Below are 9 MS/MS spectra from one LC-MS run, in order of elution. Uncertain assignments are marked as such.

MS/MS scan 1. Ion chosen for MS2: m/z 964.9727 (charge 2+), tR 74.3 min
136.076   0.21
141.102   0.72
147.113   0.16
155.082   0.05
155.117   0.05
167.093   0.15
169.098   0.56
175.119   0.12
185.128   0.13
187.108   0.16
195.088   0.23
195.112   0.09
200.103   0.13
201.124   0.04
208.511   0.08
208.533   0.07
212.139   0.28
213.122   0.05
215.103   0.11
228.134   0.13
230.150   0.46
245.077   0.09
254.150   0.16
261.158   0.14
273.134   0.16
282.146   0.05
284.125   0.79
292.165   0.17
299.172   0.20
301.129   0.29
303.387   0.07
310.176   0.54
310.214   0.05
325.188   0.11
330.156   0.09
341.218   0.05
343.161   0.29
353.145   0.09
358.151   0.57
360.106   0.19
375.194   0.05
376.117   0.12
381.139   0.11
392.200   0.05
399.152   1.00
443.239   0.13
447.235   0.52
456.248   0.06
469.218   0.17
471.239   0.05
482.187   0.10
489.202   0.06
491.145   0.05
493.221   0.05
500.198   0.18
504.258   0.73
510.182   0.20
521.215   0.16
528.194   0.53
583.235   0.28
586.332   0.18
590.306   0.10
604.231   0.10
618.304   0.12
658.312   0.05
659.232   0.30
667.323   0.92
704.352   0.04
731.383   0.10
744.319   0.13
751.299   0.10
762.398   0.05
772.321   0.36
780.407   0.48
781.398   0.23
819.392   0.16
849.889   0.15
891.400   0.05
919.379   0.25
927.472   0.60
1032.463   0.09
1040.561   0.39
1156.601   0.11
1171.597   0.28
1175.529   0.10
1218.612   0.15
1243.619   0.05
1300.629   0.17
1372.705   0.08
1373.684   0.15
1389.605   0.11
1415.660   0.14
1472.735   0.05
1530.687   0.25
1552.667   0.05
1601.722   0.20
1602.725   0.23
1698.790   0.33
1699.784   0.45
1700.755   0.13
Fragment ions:
y(1) +K	147.113
y(2) +Y	310.176
y(3) +H	447.235
y(4) +G	504.258
y(5) +Y	667.323
y(6) +I	780.407
y(7) +F	927.472
y(8) +L	1040.561
y(9) +M	1171.597
y(10) +E	1300.629
y(11) +D	1415.660
y(12) +D	1530.687
y(13) +A	1601.722
y(14) +P	1698.790
y(14)++	849.889
b(2) +TK	230.150
b(15)++	891.400
y(2)-H2O	292.165
b(2)-H2O	212.139
b(2)-NH3	213.122
b(11)-H2O	1243.619
internal-PAD	284.125
internal-YGH	358.151
internal-DDE	360.106
internal-DEM	376.117
internal-MLF	392.200
internal-PADD	399.152
internal-DEML	489.202
internal-DDEM	491.145
internal-YGHY	521.215
internal-PADDE	528.194
internal-PADDEM	659.232
immonium Y	136.076
y(13) M+1	1602.725
y(14) M+1	1699.784
Potential peptides:
#1 TKPADDEMLFIYGHYK with an M+1 precursor: 0.99
Molecular formula: C89H130N20O26S
Explained intensity: 56%
Cleavages seen: 14 of 15
Order taken from the database: T1-K2

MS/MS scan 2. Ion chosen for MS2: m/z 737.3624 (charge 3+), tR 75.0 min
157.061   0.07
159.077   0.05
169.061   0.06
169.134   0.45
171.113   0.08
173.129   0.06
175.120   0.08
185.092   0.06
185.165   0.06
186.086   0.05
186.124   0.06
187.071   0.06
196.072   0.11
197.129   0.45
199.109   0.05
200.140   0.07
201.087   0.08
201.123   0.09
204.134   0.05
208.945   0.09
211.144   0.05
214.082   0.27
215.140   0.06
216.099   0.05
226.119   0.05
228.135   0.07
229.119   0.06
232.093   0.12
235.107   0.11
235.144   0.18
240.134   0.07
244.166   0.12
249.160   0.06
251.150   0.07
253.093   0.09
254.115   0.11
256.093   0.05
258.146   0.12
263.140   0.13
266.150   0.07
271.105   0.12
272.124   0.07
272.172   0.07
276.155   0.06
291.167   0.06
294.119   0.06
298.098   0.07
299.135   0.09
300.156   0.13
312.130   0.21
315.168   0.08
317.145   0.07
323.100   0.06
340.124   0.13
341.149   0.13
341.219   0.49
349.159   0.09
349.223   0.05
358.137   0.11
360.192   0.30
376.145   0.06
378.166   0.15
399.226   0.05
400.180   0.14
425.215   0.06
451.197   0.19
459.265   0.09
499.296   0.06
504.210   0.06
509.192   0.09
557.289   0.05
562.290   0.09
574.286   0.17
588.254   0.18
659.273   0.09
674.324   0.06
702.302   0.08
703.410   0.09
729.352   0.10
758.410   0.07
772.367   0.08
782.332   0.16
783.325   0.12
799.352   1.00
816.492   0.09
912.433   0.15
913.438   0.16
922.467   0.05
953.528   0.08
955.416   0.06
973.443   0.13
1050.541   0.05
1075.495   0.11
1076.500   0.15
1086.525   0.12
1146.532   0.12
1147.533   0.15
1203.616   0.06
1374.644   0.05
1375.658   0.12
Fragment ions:
y(2) +GK	204.134
y(3) +S	291.167
y(4) +C[Carbamidomethyl]	451.197
y(5) +H	588.254
y(6) +N	702.302
y(7) +P	799.352
y(7)++	400.180
y(8) +I	912.433
y(9) +Y	1075.495
y(10) +A	1146.532
y(12) +DL	1374.644
b(3) +GSS	232.093
b(5) +GS	376.145
y(2)-H2O	186.124
y(7)-NH3	782.332
b(3)-H2O	214.082
b(4)-H2O	271.105
b(5)-H2O	358.137
internal-DLA	300.156
internal-PNH	349.159
internal-PVY	360.192
internal-YVD	378.166
internal-VDLA	399.226
internal-PNHC[Carbamidomethyl]	509.192
internal-PVYVD	574.286
y(8) M+1	913.438
y(9) M+1	1076.500
y(10) M+1	1147.533
y(12) M+1	1375.658
Potential peptides:
#1 GSSGSPVYVDLAYIPNHC[Carbamidomethyl]SGK with an M+2 precursor: 0.99
Molecular formula: C96H146N26O32S
Explained intensity: 40%
Cleavages seen: 12 of 20
Order taken from the database: G1-S3, G4-S5, P6-V9, D10-L11, G20-K21

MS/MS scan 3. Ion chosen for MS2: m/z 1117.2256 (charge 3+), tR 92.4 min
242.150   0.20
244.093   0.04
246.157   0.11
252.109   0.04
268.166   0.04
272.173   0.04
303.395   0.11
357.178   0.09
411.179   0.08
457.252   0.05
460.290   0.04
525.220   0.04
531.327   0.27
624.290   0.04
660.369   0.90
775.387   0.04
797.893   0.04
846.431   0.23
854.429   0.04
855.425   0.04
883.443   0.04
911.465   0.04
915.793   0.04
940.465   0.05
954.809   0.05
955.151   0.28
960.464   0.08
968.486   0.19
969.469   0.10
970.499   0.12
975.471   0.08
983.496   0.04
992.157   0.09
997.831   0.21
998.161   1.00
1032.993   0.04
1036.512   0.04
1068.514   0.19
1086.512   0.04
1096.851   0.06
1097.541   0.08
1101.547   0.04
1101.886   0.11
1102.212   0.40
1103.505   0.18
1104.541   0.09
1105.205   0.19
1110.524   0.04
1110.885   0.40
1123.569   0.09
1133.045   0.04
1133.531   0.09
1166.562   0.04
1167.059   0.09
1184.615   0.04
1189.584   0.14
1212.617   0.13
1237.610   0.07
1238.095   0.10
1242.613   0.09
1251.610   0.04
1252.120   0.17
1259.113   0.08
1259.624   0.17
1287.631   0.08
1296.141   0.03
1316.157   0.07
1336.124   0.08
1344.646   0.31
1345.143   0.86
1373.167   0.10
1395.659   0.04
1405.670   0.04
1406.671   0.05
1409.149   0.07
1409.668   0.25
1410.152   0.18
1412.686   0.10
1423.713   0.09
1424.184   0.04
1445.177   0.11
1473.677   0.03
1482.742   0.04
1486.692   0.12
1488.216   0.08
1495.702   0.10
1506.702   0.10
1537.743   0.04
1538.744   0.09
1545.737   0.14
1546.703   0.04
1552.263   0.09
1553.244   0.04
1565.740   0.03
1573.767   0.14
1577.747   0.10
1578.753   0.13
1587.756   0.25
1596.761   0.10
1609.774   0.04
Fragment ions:
y(2) +AR	246.157
y(4) +TL	460.290
y(5) +A	531.327
y(6) +E	660.369
y(7) +D	775.387
y(8) +A	846.431
y(9) +E	975.471
y(11) +RQ	1259.624
y(14)++ +ATY	797.893
y(15)++ +L	854.429
y(16)++ +N	911.465
y(17)++ +N	968.486
y(18)++ +E	1032.993
y(19)++ +A	1068.514
y(20)++ +E	1133.045
y(21)++ +L	1189.584
y(26)+++	997.831
b(2) +LQ	242.150
b(3) +D	357.178
b(8)	970.499
b(10) +LE	1212.617
b(12) +AE	1412.686
b(21)++	1251.610
b(23)++ +AD	1344.646
b(24)++ +E	1409.149
y(10)-NH3	1086.512
y(11)-NH3	1242.613
y(12)-NH3	1405.670
y(13)-NH3	1506.702
y(14)-NH3	1577.747
y(22)-NH3++	1259.113
b(12)-NH3	1395.659
b(18)-NH3++	1036.512
b(23)-NH3++	1336.124
b(26)-NH3++	1486.692
b(28)-NH3++	1578.753
precursor-NH3+++	1110.885
y(26)+++ M+1	998.161
b(21)++ M+1	1252.120
b(23)++ M+1	1345.143
y(12)-NH3 M+1	1406.671
Potential peptides:
#1 LQDETNLRLEAENNLATYRQEADEATLAR with an M+2 precursor: 0.95
Molecular formula: C139H227N43O53
Explained intensity: 58%
Cleavages seen: 18 of 28
Order taken from the database: L1-Q2, E4-R8, A16-Y18, R19-Q20, T26-L27, A28-R29

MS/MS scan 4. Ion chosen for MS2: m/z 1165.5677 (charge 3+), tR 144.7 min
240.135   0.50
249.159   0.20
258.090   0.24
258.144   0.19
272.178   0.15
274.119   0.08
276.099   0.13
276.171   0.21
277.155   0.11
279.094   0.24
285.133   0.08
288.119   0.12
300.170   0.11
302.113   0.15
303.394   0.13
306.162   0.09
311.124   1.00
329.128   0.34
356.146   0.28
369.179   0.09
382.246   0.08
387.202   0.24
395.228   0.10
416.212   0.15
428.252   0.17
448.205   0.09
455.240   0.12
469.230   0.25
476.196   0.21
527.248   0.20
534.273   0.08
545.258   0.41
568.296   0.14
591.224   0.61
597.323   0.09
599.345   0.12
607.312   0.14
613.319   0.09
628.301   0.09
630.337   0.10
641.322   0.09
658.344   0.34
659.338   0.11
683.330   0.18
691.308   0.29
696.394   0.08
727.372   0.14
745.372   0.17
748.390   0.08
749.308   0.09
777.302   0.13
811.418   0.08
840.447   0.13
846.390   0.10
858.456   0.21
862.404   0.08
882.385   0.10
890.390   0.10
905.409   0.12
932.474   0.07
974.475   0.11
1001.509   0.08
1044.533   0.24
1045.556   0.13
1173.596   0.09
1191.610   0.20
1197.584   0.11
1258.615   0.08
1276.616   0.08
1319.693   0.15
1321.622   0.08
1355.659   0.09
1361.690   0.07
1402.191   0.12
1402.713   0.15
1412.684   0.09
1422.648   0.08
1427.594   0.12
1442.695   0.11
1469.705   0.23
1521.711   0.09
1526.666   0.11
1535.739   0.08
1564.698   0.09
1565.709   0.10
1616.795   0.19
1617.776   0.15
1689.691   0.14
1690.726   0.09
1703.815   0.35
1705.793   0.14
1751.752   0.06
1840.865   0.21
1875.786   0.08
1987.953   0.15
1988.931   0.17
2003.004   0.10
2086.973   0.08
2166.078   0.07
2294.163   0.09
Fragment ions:
y(2) +YE	311.124
b(3) +SAE	288.119
b(4) +K	416.212
b(5) +E	545.258
b(6) +I	658.344
b(7) +S	745.372
b(8) +L	858.456
b(9) +W	1044.533
b(10) +F	1191.610
b(11) +K	1319.693
b(17)++	1001.509
b(5)-H2O	527.248
b(6)-NH3	641.322
b(8)-H2O	840.447
b(10)-H2O	1173.596
internal-PC[Carbamidomethyl]A	329.128
internal-PEE	356.146
internal-SLW	387.202
internal-PEEL	469.230
internal-PC[Carbamidomethyl]AF	476.196
internal-SLWF	534.273
internal-PEELV	568.296
internal-PC[Carbamidomethyl]AFD	591.224
internal-PC[Carbamidomethyl]AFDW	777.302
Potential peptides:
#1 SAEKEISLWFKPEELVDYKPC[Carbamidomethyl]AFDWIYE with an M+2 precursor: 0.90
Molecular formula: C165H234N34O48S
Explained intensity: 38%
Cleavages seen: 11 of 27
Order taken from the database: S1-E3, P12-D17, Y18-I26, Y27-E28

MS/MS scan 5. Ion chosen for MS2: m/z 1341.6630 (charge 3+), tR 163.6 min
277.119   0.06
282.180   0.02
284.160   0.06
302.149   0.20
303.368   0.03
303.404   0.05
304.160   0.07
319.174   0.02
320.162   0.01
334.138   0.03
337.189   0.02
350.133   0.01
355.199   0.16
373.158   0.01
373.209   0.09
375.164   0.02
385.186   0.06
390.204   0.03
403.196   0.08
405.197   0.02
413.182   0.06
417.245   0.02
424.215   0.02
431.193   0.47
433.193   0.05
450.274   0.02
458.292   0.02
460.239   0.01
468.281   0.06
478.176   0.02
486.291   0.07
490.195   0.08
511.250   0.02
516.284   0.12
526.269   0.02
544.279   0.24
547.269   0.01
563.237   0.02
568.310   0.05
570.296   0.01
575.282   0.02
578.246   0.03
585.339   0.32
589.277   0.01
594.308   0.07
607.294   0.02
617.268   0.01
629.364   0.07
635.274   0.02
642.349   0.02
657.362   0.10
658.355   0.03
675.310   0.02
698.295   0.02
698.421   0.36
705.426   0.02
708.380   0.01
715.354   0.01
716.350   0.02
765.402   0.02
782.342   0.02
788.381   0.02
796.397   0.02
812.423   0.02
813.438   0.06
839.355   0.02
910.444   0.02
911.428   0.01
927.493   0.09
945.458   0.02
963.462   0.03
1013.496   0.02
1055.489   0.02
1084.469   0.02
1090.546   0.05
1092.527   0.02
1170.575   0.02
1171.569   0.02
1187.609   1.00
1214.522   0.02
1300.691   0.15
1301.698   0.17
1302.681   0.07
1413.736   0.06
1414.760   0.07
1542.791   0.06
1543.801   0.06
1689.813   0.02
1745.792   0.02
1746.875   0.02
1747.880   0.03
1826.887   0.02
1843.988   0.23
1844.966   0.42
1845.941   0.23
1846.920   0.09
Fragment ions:
y(2) +ER	304.160
y(3) +L	417.245
y(5) +PA	585.339
y(6) +L	698.421
y(7) +D	813.438
y(8) +N	927.493
y(9) +Y	1090.546
y(10) +P	1187.609
y(10)++	594.308
y(11) +I	1300.691
y(13) +EI	1542.791
y(15) +GF	1746.875
y(16) +P	1843.988
b(4)	373.209
b(5) +I	486.291
b(10)	963.462
y(5)-NH3	568.310
y(10)-NH3	1170.575
b(3)-H2O	284.160
b(4)-H2O	355.199
b(5)-H2O	468.281
b(7)-H2O	642.349
b(10)-H2O	945.458
internal-FE	277.119
internal-LPA	282.180
internal-FGP	302.149
internal-EGF	334.138
internal-YEG	350.133
internal-PYN	375.164
internal-FEI	390.204
internal-PGFE	431.193
internal-GPFM	433.193
internal-PYND	490.195
internal-PGFEI	544.279
internal-PTSYE	578.246
internal-PGFEII	657.362
y(10)-NH3 M+1	1171.569
y(11) M+1	1301.698
y(13) M+1	1543.801
y(15) M+1	1747.880
Potential peptides:
#1 TLSAISSSTDPTSYEGFGPFMPGFEIIPYNDLPALER with an M+3 precursor: 0.90
Molecular formula: C183H271N41O59S
Explained intensity: 69%
Cleavages seen: 15 of 36
Order taken from the database: T1-A4, S6-D10, P11-M21, G23-F24, E25-I26, P33-A34, E36-R37

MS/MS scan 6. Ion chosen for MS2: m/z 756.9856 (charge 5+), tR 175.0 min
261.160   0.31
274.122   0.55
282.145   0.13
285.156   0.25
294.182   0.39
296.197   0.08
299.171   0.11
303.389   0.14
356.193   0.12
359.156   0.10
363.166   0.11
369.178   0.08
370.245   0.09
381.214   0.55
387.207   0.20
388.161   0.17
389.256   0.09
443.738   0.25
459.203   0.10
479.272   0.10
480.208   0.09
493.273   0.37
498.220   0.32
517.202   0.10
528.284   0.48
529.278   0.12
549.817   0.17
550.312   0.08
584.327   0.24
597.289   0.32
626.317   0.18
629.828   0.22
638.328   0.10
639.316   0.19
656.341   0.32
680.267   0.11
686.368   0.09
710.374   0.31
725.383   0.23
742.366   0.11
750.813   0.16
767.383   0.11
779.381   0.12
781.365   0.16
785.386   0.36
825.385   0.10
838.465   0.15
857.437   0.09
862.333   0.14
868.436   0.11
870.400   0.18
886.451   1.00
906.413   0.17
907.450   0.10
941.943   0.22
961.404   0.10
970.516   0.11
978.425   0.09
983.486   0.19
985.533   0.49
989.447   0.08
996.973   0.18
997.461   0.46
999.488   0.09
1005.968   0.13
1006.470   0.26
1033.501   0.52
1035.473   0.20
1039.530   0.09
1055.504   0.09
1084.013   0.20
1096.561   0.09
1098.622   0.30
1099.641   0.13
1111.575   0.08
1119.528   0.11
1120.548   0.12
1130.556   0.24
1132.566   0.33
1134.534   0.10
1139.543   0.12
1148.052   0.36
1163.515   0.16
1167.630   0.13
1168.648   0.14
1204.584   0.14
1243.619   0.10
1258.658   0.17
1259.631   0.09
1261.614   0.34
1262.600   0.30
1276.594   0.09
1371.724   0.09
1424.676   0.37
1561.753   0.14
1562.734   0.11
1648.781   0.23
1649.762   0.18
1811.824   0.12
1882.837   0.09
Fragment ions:
y(2) +FK	294.182
y(3) +S	381.214
y(4) +F	528.284
y(5) +Q	656.341
y(6) +E	785.386
y(8) +FT	1033.501
y(9) +V	1132.566
y(10) +E	1261.614
y(11) +Y	1424.676
y(12) +H	1561.753
y(12)++	781.365
y(13) +S	1648.781
y(14) +Y	1811.824
y(14)++	906.413
y(15) +A	1882.837
y(15)++	941.943
y(16)++ +Q	1005.968
y(17)++ +V	1055.504
y(18)++ +G	1084.013
y(19)++ +A	1119.528
y(20)++ +G	1148.052
y(21)++ +L	1204.584
b(2) +FL	261.160
b(3) +K	389.256
b(8)++	443.738
b(9) +V	985.533
b(9)++	493.273
b(10) +L	1098.622
b(10)++	549.817
b(11) +C[Carbamidomethyl]	1258.658
b(11)++	629.828
b(12) +I	1371.724
b(12)++	686.368
b(23)++	1259.631
y(5)-H2O	638.328
y(5)-NH3	639.316
y(6)-H2O	767.383
y(7)-H2O	868.436
y(10)-H2O	1243.619
y(16)-H2O++	996.973
y(16)-NH3++	997.461
y(20)-NH3++	1139.543
internal-LC[Carbamidomethyl]	274.122
internal-PPS	282.145
internal-GVQ	285.156
internal-VQA	299.171
internal-AGVQ	356.193
internal-TEQ	359.156
internal-QAY	363.166
internal-PPSS	369.178
internal-LC[Carbamidomethyl]I	387.207
internal-YSH	388.161
internal-AYSH	459.203
internal-PPSSE	498.220
internal-SHYE	517.202
internal-PPSSEV	597.289
y(16)++ M+1	1006.470
Potential peptides:
#1 FLKPPSSEVLC[Carbamidomethyl]ILGAGVQAYSHYEVFTEQFSFK with an M+2 precursor: 0.99
Molecular formula: C177H260N40O50S
Explained intensity: 65%
Cleavages seen: 25 of 32
Order taken from the database: F1-L2, P4-E8, F26-T27, F32-K33

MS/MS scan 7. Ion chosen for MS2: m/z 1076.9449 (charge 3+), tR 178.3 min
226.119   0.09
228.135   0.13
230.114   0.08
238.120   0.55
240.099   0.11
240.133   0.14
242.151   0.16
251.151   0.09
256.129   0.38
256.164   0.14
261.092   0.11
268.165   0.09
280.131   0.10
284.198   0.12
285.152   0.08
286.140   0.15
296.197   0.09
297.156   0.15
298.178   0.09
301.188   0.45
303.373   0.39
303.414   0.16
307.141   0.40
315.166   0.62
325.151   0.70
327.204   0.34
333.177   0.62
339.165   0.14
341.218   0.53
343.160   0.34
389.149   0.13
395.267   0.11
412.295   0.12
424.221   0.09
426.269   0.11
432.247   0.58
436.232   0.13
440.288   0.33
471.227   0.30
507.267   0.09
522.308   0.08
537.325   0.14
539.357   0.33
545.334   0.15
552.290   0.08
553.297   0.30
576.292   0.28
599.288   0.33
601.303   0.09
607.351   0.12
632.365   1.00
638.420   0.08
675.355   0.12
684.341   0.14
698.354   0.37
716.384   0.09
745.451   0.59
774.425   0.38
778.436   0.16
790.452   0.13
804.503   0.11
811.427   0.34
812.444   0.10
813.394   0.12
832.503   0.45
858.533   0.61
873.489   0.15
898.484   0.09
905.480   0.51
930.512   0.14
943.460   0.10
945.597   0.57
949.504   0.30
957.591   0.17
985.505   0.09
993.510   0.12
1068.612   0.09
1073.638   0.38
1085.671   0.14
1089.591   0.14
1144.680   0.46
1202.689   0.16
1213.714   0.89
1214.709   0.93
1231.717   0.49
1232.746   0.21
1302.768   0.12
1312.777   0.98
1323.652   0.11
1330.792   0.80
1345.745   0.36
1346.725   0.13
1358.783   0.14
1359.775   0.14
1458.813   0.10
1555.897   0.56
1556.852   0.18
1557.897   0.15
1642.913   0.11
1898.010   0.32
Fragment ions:
y(3) +EGK	333.177
y(4) +V	432.247
y(5) +L	545.334
y(6) +S	632.365
y(7) +L	745.451
y(8) +L	858.533
y(9) +V	957.591
y(10) +Q	1085.671
y(11) +E	1214.709
y(12) +M	1345.745
y(13) +I	1458.813
y(14) +P	1555.897
y(14)++	778.436
y(15) +S	1642.913
y(18) +PAS	1898.010
y(18)++	949.504
b(3) +VAI	284.198
b(4) +G	341.218
b(5) +V	440.288
b(6) +V	539.357
b(7) +V	638.420
b(9) +GH	832.503
b(10) +I	945.597
b(11) +Q	1073.638
b(11)++	537.325
b(12) +A	1144.680
b(13) +S	1231.717
b(14) +V	1330.792
y(3)-H2O	315.166
y(10)-NH3	1068.612
b(13)-H2O	1213.714
b(13)-H2O++	607.351
b(14)-H2O	1312.777
a(5)	412.295
internal-QV	228.135
internal-PAS-H2O	238.120
internal-IQ	242.151
internal-HI	251.151
internal-PAS	256.129
internal-GVV	256.164
internal-ME	261.092
internal-VPA	268.165
internal-VEG	286.140
internal-SPI	298.178
internal-PASS	343.160
internal-MEQ	389.149
internal-GHIQ	436.232
internal-PIME	471.227
internal-PASSPI	553.297
internal-PIMEQ	599.288
internal-PIMEQV	698.354
Potential peptides:
#1 VAIGVVVGHIQASVPASSPIMEQVLLSLVEGK with an M+1 precursor: 0.99
Molecular formula: C145H247N37O43S
Explained intensity: 68%
Cleavages seen: 24 of 31
Order taken from the database: V1-I3, G8-H9, P15-S17, E30-K32

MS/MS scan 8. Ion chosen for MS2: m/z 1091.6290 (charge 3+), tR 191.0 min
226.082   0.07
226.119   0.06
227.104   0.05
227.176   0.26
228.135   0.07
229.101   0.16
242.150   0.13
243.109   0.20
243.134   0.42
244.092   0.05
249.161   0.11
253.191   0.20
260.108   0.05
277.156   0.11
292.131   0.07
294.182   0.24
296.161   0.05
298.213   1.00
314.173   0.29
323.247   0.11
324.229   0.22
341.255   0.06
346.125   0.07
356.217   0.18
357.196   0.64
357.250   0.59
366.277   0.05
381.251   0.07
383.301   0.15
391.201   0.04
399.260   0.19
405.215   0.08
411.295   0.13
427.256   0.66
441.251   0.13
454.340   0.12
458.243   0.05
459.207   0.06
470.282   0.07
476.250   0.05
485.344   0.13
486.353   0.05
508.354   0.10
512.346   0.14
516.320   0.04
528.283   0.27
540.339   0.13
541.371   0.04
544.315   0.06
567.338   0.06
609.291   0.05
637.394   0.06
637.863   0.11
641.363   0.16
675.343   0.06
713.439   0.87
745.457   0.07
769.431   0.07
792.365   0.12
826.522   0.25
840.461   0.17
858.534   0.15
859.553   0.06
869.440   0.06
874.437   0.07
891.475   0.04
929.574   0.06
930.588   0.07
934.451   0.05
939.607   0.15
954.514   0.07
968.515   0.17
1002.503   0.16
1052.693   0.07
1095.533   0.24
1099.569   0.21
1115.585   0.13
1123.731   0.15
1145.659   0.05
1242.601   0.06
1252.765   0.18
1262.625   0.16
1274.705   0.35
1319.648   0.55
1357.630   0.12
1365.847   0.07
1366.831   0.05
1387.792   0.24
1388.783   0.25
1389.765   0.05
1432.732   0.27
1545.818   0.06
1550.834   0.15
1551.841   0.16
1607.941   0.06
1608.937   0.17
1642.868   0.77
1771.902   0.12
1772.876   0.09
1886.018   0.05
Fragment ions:
y(3) +PLK	357.250
y(4) +K	485.344
y(6) +PM	713.439
y(7) +L	826.522
y(8) +L	939.607
y(9) +L	1052.693
y(10) +A	1123.731
y(11) +E	1252.765
y(12) +L	1365.847
y(14) +N[Deamidated]Q	1608.937
b(3) +KLV	341.255
b(4) +L	454.340
b(5) +S	541.371
b(7) +GF	745.457
b(8) +L	858.534
b(9) +A	929.574
b(11) +SE	1145.659
b(12) +E	1274.705
b(12)++	637.863
b(13) +I	1387.792
b(14) +Y	1550.834
b(3)-H2O	323.247
b(3)-NH3	324.229
internal-SGF	292.131
internal-LEA-H2O	296.161
internal-ALL	298.213
internal-LEA	314.173
internal-SEE	346.125
internal-PMK	357.196
internal-LSGF	405.215
internal-ALLL	411.295
internal-LEAL	427.256
internal-SEEI	459.207
internal-LPMK	470.282
b(14) M+1	1551.841
Potential peptides:
#1 KLVLSGFLASEEIYIN[Deamidated]QLEALLLPMKPLK with an M+1 precursor: 0.60
#2 KLVLSGFLASEEIYINQ[Deamidated]LEALLLPMKPLK with an M+1 precursor: 0.15
#3 KLVLSGFLASEEIYINQLEALLLPMKPLK with an M+2 precursor: 0.15
The extra dalton could be deamidation or an isotope peak.

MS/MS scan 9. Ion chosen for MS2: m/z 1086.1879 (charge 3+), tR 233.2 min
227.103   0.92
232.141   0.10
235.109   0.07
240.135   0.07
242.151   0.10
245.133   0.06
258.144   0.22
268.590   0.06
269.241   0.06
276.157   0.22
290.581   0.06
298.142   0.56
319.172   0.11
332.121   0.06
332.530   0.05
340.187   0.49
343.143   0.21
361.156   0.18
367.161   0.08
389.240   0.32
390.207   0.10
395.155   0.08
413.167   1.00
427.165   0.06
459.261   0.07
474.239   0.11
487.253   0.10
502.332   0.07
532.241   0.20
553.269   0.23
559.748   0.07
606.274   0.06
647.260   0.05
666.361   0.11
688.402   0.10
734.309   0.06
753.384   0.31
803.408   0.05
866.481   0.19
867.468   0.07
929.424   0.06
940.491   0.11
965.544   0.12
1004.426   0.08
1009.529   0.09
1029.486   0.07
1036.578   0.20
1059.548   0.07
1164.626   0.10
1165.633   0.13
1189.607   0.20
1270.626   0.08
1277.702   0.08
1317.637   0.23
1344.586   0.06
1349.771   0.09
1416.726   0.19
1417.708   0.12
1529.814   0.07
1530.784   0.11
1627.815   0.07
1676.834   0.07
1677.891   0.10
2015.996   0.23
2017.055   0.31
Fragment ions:
y(2) +EK	276.157
y(3) +I	389.240
y(4) +I	502.332
y(5) +W	688.402
y(7) +HD	940.491
y(10) +ETF	1317.637
y(11) +V	1416.726
y(12) +L	1529.814
y(2)-H2O	258.144
b(4)-H2O	427.165
Potential peptides:
#1 SMPEADFSSWTPLEFLVETFHDWIIEK with an M+2 precursor: 0.90
Molecular formula: C153H216N32O45S
Explained intensity: 16%
Cleavages seen: 8 of 26
Order taken from the database: S1-F15, E18-F20, H21-D22, E26-K27

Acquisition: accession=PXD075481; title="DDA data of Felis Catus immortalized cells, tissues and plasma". The sample originates from Felis catus. Resource study building a PeptideAtlas of the domestic cat proteome from immortalized feline cell lines, several tissues and serum using DDA proteomics. Tissues come from a single healthy cat, acquired as technical replicate runs; the aim is identification coverage, not comparison between groups. Conditions of this sample: material: brain tissue; health: healthy. Digestion enzyme: trypsin. Which instrument and fragmentation? Q Exactive HF and HCD.